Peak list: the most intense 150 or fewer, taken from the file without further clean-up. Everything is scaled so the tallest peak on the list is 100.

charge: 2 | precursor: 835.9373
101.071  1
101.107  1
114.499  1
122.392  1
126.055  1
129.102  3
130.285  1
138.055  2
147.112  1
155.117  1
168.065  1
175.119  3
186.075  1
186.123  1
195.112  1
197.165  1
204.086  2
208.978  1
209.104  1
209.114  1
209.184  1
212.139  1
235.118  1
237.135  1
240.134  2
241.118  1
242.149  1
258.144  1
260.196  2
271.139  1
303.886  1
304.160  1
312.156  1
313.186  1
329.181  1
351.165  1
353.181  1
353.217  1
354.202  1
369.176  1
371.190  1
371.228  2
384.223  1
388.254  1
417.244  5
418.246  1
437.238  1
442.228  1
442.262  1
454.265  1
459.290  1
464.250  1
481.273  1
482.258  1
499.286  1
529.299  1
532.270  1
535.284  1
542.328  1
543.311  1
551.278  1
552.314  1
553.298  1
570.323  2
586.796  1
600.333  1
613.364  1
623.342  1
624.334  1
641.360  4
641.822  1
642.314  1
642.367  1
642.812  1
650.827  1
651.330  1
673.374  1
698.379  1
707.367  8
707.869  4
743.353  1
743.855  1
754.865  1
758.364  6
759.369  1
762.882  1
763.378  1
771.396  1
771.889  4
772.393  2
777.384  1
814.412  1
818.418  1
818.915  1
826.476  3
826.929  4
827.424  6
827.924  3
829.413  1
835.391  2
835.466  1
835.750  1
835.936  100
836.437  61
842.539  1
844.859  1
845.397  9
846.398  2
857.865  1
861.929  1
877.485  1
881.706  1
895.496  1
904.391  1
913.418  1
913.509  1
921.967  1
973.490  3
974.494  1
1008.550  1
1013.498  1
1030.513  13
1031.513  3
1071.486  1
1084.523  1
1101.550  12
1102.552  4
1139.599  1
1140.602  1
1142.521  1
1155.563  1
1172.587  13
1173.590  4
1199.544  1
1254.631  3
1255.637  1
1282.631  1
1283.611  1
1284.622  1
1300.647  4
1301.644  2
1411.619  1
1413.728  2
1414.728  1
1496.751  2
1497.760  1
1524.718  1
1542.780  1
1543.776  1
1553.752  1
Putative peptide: KELQAAGKSPEDLER
Confidence in the match: very strong
Not ruled out: none
Elemental formula: C70H119N21O26; Calculated mass: 1669.8635 Da; Precursor mass error: -2.1 ppm; Intensity explained: 90%; Cleavages seen: 13 of 14; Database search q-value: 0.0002; Organism: Homo sapiens; Residues the ladder does not order: P10-E11
Fragment assignments:
835.936: precursor 2+
836.437: precursor 2+ isotope
1030.513: y9
1172.587: y11
1101.550: y10
845.397: y7
707.367: y13 2+
827.424: precursor-NH3 2+
758.364: y6
417.244: y3
771.889: y14 2+
707.869: y13 2+ isotope
1300.647: y12
1173.590: y11 isotope
641.360: b6
1102.552: y10 isotope
826.929: precursor-H2O 2+
1031.513: y9 isotope
826.476: b8
973.490: y8
175.119: y1
1254.631: b12
827.924: precursor-NH3 2+ isotope
1413.728: y13
846.398: y7 isotope
570.323: b5
772.393: y14 2+ isotope
1496.751: b14
1301.644: y12 isotope
371.228: b3
240.134: b2-H2O
650.827: y12 2+
532.270: y4
913.509: b9
1283.611: y12-NH3
1255.637: b12 isotope
242.149: internal LQ
482.258: b4-NH3
698.379: b7
499.286: b4
313.186: internal LQA
258.144: b2
624.334: b6-NH3
553.298: b5-NH3
353.217: b3-H2O
762.882: y14-H2O 2+
974.494: y8 isotope
1414.728: y13 isotope
759.369: y6 isotope
1542.780: y14
642.314: y12-NH3 2+
641.822: y12-H2O 2+
651.330: y12 2+ isotope
1497.760: b14 isotope
442.228: internal ELQA
542.328: a5
586.796: y11 2+
1139.599: b11
1543.776: y14 isotope
613.364: a6
371.190: internal ELQ
418.246: y3 isotope
642.812: y12-NH3 2+ isotope
481.273: b4-H2O
1155.563: y11-NH3
354.202: b3-NH3
1284.622: y12-NH3 isotope
353.181: internal ELQ-H2O
1282.631: y12-H2O
384.223: internal LQAA
101.107: a1
642.367: b6 isotope
241.118: b2-NH3
101.071: imm Q
271.139: internal QAA
551.278: y10 2+
1084.523: y10-NH3
304.160: y2
895.496: b9-H2O
552.314: b5-H2O
1140.602: b11 isotope
186.123: internal GK
763.378: y14-H2O 2+ isotope

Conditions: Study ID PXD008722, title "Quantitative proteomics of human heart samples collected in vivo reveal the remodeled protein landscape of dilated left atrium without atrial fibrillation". The analysed material came from Homo sapiens. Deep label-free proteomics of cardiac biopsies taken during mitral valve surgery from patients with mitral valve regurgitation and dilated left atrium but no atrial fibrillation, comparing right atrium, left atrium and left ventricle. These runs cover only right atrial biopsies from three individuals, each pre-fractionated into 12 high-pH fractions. The protease used was trypsin. Instrument: Q Exactive, HCD.